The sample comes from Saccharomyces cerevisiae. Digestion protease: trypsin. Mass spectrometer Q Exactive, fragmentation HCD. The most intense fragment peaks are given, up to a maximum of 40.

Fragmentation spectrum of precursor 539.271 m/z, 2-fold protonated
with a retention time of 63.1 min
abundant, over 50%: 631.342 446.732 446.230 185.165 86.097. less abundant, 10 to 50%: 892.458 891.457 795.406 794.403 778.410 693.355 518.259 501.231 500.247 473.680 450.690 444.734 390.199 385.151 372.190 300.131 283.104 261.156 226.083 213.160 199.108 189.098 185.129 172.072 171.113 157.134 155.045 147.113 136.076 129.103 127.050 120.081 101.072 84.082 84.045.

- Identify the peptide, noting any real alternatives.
  GNQFLQENK
Confidence: high
Close rivals: n/a

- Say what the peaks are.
  84.045 Imm-E-H2O, 84.082 Imm-K-NH3, 86.097 Imm-L/I, 101.072 Imm-Q, 120.081 Imm-F, 129.103 y1-H2O, 147.113 y1, 155.045 b2-NH3, 172.072 b2, 261.156 y2, 283.104 b3-NH3, 300.131 b3, 372.190 y3-H2O, 390.199 y3, 444.734 y7-H2O^2, 500.247 y4-H2O, 501.231 y4-NH3, 518.259 y4, 631.342 y5, 778.410 y6

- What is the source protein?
  Methionine--tRNA ligase, cytoplasmic (MES1, P00958), residues 649 to 657.